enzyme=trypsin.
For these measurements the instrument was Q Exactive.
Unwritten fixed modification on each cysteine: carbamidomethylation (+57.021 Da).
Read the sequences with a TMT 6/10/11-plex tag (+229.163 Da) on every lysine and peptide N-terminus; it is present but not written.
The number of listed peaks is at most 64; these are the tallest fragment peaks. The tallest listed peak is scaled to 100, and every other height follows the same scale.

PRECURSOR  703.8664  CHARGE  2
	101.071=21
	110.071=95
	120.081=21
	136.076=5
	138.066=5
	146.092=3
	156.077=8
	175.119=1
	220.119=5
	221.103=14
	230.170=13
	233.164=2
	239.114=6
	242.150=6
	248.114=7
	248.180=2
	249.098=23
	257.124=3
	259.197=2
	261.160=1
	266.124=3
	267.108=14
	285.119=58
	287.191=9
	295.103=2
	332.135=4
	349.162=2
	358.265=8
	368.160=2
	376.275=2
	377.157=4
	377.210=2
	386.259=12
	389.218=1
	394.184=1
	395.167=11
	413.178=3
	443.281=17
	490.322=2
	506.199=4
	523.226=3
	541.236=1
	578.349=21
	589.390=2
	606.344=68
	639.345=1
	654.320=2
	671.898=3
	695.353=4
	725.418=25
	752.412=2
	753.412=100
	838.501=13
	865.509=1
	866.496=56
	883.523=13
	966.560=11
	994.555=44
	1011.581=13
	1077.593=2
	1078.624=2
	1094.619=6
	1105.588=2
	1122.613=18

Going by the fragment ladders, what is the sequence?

The precursor sits at m/z 703.8664 with charge 2+, so the neutral mass is 1405.718 Da.

Reading from the C-terminal end, the y series starts at water plus a proton (19.018):
y2 285.119: +266.101 = maybe E + H; order not shown
y3 413.178: +128.059 = Q
y4 541.236: +128.058 = Q
y5 654.320: +113.084 = L/I
Step from the last y ion to MH+: 752.41 = residues not identified by this step

b series, read from the N-terminus, starting from a proton (1.007):
b1 287.191: +286.184 = G with the terminal +229.16
b2 386.259: +99.068 = V
b3 443.281: +57.022 = G
b4 606.344: +163.063 = Y
b5 753.412: +147.068 = F
b6 866.496: +113.084 = L/I
b7 994.555: +128.059 = Q
b8 1122.613: +128.058 = Q
From the last b ion up to MH+ less water: 266.10 = maybe E + H; order not shown

So far the sequence reads GVGYFLQQ[266.101], with masses in place of the unread parts. L is written for L/I.

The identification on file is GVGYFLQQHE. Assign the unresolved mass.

The gap of 266.101 is HE, calculated 266.102.
Peptide mass: 1405.719 Da (calculated).

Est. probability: 0.99
Peak identities: {"101.071": "imm(Q)", "110.071": "imm(H)", "120.081": "imm(F)", "136.076": "imm(Y)", "230.170": "tag ion", "233.164": "internal FL-CO", "242.150": "internal LQ", "257.124": "internal QQ", "259.197": "a1+", "261.160": "internal FL", "266.124": "internal QH", "267.108": "y2-H2O+", "285.119": "y2+", "287.191": "b1+", "358.265": "a2+", "368.160": "internal GYF", "386.259": "b2+", "389.218": "internal FLQ", "394.184": "internal QQH", "395.167": "y3-H2O+", "413.178": "y3+", "443.281": "b3+", "523.226": "y4-H2O+", "541.236": "y4+", "578.349": "a4+", "606.344": "b4+", "654.320": "y5+", "695.353": "precursor-NH3++", "725.418": "a5+", "753.412": "b5+", "838.501": "a6+", "866.496": "b6+", "966.560": "a7+", "994.555": "b7+", "1094.619": "a8+", "1105.588": "b8-NH3+", "1122.613": "b8+"}